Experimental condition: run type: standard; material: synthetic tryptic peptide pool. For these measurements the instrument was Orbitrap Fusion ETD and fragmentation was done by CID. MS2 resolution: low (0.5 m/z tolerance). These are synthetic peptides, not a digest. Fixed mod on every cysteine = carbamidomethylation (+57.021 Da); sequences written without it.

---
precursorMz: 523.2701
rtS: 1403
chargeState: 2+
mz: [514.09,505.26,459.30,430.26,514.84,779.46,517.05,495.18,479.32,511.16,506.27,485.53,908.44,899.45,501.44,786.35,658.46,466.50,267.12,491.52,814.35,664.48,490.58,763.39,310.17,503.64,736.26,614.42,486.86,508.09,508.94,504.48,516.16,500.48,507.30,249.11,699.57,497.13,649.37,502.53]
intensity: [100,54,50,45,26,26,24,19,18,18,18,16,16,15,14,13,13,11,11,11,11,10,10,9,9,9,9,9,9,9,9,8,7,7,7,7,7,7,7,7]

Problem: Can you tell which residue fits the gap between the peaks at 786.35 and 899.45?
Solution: They sit 113.10 apart, and that matches leucine or isoleucine (L/I) (residue mass 113.08).

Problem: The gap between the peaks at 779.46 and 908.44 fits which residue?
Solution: Observed difference: 128.98. Matching residue: glutamate (E). Residue mass: 129.04.

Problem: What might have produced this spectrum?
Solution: HEDLYQLK
How sure: confident, 99%

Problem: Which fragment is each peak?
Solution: 514.09 precursor-H2O(2+); 779.46 y6; 495.18 b4; 908.44 y7; 899.45 b7; 786.35 b6; 267.12 b2; 664.48 y5; 249.11 b2-H2O

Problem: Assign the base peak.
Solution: That peak, m/z 514.09, is precursor-H2O(2+): the whole peptide after loss of water.

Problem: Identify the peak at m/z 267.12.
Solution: The peak at m/z 267.12 belongs to b2, i.e. the first 2 residues (HE), charge 1+.

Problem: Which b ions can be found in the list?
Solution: b2, b4, b6 and b7.

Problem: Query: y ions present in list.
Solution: y5, y6 and y7.